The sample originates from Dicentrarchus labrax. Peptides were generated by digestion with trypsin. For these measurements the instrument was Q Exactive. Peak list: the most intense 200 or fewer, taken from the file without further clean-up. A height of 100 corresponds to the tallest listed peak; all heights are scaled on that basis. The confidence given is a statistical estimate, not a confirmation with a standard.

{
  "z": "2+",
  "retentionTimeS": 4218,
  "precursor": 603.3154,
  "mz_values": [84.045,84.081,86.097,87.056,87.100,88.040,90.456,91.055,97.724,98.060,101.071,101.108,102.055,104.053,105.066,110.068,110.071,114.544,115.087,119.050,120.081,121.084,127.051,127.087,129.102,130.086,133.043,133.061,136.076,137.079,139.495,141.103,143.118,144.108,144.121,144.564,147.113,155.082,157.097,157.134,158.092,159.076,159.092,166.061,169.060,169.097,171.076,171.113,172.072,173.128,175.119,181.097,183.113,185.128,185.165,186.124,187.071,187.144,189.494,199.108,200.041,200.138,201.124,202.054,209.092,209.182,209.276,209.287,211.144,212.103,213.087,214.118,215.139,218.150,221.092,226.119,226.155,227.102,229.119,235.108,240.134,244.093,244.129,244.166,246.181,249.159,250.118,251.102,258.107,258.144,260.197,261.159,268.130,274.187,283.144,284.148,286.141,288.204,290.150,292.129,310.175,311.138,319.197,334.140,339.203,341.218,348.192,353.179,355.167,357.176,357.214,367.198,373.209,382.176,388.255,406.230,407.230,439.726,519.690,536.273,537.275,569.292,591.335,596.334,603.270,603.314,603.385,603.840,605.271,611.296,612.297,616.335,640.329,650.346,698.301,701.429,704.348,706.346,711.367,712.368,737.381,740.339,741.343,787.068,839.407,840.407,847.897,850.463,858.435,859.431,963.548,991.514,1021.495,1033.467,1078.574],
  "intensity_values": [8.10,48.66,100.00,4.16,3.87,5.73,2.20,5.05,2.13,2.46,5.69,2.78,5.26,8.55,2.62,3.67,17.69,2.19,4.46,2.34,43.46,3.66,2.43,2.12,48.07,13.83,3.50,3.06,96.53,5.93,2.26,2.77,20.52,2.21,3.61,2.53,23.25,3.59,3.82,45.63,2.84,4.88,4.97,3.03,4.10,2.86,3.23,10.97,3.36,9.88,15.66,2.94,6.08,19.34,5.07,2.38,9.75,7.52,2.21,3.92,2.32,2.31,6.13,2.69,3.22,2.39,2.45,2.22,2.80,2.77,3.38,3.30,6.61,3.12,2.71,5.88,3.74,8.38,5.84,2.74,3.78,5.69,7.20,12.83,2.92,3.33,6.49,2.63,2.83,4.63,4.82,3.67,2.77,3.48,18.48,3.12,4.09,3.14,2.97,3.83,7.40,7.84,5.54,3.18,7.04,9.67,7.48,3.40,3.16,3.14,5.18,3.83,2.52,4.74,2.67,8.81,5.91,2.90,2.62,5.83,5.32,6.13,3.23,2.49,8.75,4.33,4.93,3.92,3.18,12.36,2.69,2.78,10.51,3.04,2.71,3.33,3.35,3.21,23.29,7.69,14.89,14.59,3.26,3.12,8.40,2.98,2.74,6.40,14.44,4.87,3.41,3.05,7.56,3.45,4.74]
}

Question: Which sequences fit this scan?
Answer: {"AIYFAAYSTAK": "very high, 99%"}

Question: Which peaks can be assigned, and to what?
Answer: 147.11 y1, 218.15 y2, 319.20 y3, 406.23 y4, 569.29 y5, 640.33 y6, 711.37 y7, 858.44 y8, 1021.50 y9, 185.13 b2, 348.19 b3, 129.10 y1-H2O, 130.09 y1-NH3, 200.14 y2-H2O, 201.12 y2-NH3, 157.13 a2, 603.31 precursor²⁺, 235.11 int(AY), 251.10 int(YS), 283.14 int(YF-CO), 290.15 int(FAA), 311.14 int(YF), 382.18 int(YFA), 84.08 Imm-K-NH3, 86.10 Imm-L/I, 101.11 Imm-K, 120.08 Imm-F, 136.08 Imm-Y, 87.10 Imm-L/I 13C, 121.08 Imm-F 13C, 137.08 Imm-Y 13C, 284.15 int(YF-CO) 13C, 712.37 y7 13C, 859.43 y8 13C